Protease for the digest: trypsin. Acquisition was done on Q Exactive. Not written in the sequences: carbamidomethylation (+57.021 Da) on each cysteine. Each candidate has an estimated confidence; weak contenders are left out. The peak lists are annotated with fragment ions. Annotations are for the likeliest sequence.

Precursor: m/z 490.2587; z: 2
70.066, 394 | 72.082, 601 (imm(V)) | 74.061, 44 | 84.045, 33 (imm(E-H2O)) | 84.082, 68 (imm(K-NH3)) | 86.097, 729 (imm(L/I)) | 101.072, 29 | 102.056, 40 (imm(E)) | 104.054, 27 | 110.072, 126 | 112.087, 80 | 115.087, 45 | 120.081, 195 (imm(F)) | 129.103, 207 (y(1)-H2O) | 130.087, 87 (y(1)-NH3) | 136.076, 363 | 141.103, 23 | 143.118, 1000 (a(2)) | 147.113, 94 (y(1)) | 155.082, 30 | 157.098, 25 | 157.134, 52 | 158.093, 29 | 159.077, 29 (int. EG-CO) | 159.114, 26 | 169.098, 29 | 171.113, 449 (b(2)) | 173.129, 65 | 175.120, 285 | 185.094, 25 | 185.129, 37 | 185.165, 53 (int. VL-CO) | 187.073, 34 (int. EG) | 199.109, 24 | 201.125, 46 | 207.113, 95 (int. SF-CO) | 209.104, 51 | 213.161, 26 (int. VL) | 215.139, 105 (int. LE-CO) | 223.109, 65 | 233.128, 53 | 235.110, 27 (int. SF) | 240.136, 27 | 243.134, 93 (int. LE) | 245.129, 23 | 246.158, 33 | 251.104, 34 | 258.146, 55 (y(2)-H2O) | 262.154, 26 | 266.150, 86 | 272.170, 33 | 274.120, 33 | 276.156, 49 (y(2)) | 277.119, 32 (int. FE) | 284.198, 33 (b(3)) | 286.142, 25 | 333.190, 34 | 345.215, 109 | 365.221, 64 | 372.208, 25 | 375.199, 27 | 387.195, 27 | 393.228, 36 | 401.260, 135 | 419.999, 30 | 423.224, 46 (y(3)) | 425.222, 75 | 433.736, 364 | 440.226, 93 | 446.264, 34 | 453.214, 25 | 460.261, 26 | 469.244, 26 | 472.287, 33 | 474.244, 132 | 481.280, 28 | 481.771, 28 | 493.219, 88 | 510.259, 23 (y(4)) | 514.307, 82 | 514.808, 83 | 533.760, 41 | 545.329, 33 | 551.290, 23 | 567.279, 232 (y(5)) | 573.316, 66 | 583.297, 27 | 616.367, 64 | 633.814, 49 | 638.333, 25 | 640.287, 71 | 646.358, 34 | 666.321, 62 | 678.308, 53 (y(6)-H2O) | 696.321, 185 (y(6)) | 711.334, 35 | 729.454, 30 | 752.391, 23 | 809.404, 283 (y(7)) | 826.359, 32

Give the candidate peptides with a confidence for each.
AVLEGSFEK
Probability correct: 99%
Other possibilities: nothing close
Further peaks fit a co-eluting peptide: YSIAVTPTK, charge 2, m/z 490.28; its peaks: b(2) 251.104, y(3) 345.215, y(4) 446.264, y(5) 545.329, y(6) 616.367, y(7) 729.454